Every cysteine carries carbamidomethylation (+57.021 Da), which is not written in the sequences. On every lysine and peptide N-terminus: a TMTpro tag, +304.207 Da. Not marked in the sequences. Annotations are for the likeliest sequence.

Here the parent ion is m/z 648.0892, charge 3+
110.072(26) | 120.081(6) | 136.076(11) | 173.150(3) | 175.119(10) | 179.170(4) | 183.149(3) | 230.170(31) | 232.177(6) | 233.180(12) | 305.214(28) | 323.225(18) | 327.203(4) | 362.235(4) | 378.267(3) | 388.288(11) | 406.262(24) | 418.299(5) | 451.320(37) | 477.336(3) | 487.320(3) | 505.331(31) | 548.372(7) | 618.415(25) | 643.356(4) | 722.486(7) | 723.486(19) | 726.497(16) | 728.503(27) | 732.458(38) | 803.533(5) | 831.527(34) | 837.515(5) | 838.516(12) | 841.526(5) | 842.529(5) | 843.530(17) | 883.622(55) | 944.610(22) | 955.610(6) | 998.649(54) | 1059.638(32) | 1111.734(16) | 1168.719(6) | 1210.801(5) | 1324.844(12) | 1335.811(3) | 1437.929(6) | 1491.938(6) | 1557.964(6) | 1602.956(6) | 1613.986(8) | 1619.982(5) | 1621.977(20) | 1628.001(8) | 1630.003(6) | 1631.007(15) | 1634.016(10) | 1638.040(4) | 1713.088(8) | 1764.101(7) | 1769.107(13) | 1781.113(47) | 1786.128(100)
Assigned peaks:
mz,ion
451.320,y1 +K
883.622,y2 +K
998.649,y3 +N[Deamidated]
1111.734,y4 +I
1210.801,y5 +V
1324.844,y6 +N
1437.929,y7 +I
406.262,b1 +T
505.331,b2 +V
618.415,b3 +I
732.458,b4 +N
831.527,b5 +V
944.610,b6 +I
1059.638,b7 +N[Deamidated]
1491.938,b8 +K
487.320,b2-H2O
378.267,a1
477.336,a2
803.533,a5
327.203,internal VIN
305.214,tag ion
Top candidate: TVINVIN[Deamidated]KK - near certain
Chemical formula: C70[13C]21H159N15[15N]6O23 | Explained intensity: 45% | Protein match: NAD(P)H oxidoreductase RTN4IP1, mitochondrial (RTN4IP1, A0A9F2NHS3) | Position in protein: 396-404 | Precursor neutral mass: 1941.246 Da | Residues the ladder does not order: none

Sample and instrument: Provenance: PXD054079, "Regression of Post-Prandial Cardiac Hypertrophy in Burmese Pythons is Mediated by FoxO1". Origin (species): Python bivittatus. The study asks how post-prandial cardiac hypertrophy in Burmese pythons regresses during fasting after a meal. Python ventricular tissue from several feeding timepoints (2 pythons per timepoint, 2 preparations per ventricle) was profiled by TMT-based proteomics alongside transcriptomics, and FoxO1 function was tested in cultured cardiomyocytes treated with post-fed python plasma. Conditions of this sample: material: heart ventricle tissue; mixed: pooled feeding timepoints (TMT multiplex). enzyme=trypsin. Which instrument? Q Exactive HF-X. Where isotope peaks gave a fragment's charge, it was converted to its singly charged m/z.